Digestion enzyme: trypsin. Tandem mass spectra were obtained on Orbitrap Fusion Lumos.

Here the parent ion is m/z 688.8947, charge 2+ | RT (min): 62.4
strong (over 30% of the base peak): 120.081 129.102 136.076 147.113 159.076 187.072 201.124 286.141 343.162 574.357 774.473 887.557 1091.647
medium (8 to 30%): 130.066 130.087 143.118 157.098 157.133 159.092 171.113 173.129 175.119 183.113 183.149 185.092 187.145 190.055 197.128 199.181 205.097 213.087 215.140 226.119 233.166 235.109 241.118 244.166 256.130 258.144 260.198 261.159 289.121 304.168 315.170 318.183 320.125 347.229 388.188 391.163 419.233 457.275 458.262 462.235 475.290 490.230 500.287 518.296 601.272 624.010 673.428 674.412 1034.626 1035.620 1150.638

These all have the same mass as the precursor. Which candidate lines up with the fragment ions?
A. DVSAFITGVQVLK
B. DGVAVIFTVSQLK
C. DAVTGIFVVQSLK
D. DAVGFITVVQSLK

The answer is D, DAVGFITVVQSLK.

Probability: 0.99
Peak annotations: 120.081 = immonium F, 129.102 = y_1-H2O, 130.087 = y_1-NH3, 143.118 = int(AV-CO), 147.113 = y_1, 157.098 = int(VG), 159.076 = a_2, 171.113 = int(AV), 173.129 = int(TV-CO), 183.113 = int(TV-H2O), 187.072 = b_2, 187.145 = int(IT-CO), 197.128 = int(IT-H2O), 201.124 = int(TV), 205.097 = int(GF), 215.140 = int(IT), 233.166 = int(FI-CO), 258.144 = a_3, 260.198 = y_2, 261.159 = int(FI), 286.141 = b_3, 304.168 = int(VGF), 318.183 = int(GFI), 343.162 = b_4, 347.229 = y_3, 419.233 = int(GFIT), 457.275 = y_4-H2O, 458.262 = y_4-NH3, 462.235 = a_5, 475.290 = y_4, 490.230 = b_5, 574.357 = y_5, 673.428 = y_6, 774.473 = y_7, 887.557 = y_8, 1034.626 = y_9, 1091.647 = y_10